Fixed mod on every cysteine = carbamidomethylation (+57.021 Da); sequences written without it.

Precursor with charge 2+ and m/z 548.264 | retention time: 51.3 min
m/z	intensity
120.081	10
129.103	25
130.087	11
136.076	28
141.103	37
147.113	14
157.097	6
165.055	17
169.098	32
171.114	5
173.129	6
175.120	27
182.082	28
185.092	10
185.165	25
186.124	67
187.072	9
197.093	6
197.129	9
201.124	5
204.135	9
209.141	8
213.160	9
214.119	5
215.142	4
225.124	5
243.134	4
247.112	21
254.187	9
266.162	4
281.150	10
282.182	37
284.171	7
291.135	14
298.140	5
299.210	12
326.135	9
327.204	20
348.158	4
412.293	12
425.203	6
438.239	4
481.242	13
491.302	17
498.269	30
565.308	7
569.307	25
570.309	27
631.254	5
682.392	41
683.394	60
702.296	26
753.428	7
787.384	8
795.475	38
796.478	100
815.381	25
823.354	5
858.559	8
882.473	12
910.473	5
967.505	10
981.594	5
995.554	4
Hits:
1) KEEDEAIVY [70%]
Measured neutral mass: 1094.513 Da
Explained peaks:
- 182.082: y1
- 281.150: y2
- 631.254: b5
- 702.296: b6
- 815.381: b7
- 787.384: a7
- 136.076: immonium Y

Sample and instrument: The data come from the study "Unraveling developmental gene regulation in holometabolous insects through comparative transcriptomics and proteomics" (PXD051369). Source organism: Bombyx mori. The enzyme used for digestion was trypsin. MS/MS on Orbitrap Exploris 480, fragmentation by HCD.